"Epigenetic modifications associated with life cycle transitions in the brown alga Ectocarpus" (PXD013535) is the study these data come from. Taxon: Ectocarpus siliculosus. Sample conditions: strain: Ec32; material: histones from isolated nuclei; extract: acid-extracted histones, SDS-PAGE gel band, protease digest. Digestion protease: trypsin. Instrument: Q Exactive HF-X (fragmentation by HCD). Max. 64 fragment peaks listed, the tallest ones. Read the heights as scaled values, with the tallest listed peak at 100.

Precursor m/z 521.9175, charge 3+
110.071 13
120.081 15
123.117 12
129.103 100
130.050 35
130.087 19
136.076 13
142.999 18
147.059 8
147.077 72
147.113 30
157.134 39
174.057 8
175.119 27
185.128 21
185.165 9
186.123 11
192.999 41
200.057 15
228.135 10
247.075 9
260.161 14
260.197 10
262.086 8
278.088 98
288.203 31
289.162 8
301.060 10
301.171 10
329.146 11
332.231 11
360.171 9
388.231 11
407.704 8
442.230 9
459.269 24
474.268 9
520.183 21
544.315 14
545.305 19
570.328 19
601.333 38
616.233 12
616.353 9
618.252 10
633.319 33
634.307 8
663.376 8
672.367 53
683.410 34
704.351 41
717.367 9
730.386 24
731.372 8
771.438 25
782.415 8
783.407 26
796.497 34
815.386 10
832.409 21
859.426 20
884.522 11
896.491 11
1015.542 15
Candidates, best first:
1. M[+15.9949]NSNGLVQAC[+71.0371]AVNR (confidence 90%)
Modified residues: oxidation on M1 and propionamide on C10
Molecular formula: C61H106N22O22S2
Monoisotopic mass: 1562.7293 Da
Precursor mass error: +0.8 ppm
Explained intensity: 16%
Backbone bonds with an ion: 9 of 13
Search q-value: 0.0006
Species: Ectocarpus siliculosus
Order taken from the database: M1-N2, S3-G5, L6-V7
Peak labels:
110.071 13 ?
120.081 15 ?
123.117 12 ?
129.103 100 ?
130.050 35 ?
130.087 19 ?
136.076 13 ?
142.999 18 ?
147.059 8 ?
147.077 72 ?
147.113 30 ?
157.134 39 ?
174.057 8 ?
175.119 27 y1+
185.128 21 ?
185.165 9 ?
186.123 11 ?
192.999 41 ?
200.057 15 ?
228.135 10 ?
247.075 9 ?
260.161 14 ?
260.197 10 ?
262.086 8 b2+
278.088 98 ?
288.203 31 ?
289.162 8 y2+
301.060 10 ?
301.171 10 ?
329.146 11 ?
332.231 11 ?
360.171 9 ?
388.231 11 y3+
407.704 8 ?
442.230 9 ?
459.269 24 y4+
474.268 9 ?
520.183 21 b5+
544.315 14 ?
545.305 19 ?
570.328 19 ?
601.333 38 ?
616.233 12 b6-NH3+
616.353 9 ?
618.252 10 ?
633.319 33 y5+
634.307 8 ?
663.376 8 ?
672.367 53 ?
683.410 34 ?
704.351 41 y6+
717.367 9 ?
730.386 24 ?
731.372 8 ?
771.438 25 ?
782.415 8 ?
783.407 26 ?
796.497 34 ?
815.386 10 y7-NH3+
832.409 21 y7+
859.426 20 ?
884.522 11 ?
896.491 11 ?
1015.542 15 ?